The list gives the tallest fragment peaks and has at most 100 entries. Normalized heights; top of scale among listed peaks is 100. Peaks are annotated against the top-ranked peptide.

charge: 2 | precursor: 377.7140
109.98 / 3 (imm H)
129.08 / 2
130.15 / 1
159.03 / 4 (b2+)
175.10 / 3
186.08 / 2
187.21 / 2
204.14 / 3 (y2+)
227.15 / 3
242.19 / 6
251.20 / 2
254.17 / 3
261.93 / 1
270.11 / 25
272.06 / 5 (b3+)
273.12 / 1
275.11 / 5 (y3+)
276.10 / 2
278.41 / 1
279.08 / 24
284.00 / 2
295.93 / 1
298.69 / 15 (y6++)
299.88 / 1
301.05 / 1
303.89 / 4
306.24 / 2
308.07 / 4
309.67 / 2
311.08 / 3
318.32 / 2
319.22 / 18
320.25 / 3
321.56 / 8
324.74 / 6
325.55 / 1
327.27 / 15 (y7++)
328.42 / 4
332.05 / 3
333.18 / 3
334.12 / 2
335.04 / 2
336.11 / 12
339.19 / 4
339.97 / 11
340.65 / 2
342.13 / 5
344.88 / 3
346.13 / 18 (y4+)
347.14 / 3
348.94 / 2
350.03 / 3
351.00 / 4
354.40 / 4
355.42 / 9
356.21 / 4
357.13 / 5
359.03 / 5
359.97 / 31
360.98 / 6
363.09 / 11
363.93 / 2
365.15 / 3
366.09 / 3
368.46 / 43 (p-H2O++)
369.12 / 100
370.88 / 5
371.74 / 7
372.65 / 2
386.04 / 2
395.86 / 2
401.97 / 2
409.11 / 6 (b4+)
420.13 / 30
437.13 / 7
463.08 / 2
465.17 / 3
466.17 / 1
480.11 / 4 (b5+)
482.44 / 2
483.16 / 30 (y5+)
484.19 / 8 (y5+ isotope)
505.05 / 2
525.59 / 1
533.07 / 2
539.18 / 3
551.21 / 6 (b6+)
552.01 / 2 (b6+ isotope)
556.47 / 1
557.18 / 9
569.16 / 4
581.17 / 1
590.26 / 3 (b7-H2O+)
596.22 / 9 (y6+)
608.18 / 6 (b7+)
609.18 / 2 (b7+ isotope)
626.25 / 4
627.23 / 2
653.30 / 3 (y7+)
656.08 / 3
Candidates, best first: {"TGLHAAGK": 0.99}
Precursor mass error: +0.1 ppm; Explained intensity: 28%; Protein: 1-phosphofructokinase (fruK, P0AEX1); Location: 34-41; Organism: Escherichia coli; Neutral mass: 753.413 Da; Cleavage: one end was not made by the enzyme

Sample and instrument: Sample source (organism): Escherichia coli. Conditions of this sample: method: C18 nanoLC, Orbitrap Fusion Lumos, positive mode, DDA CID. Enzymatic digestion was performed using trypsin. Which fragmentation method? CID. MS2 resolution: low (0.5 m/z tolerance).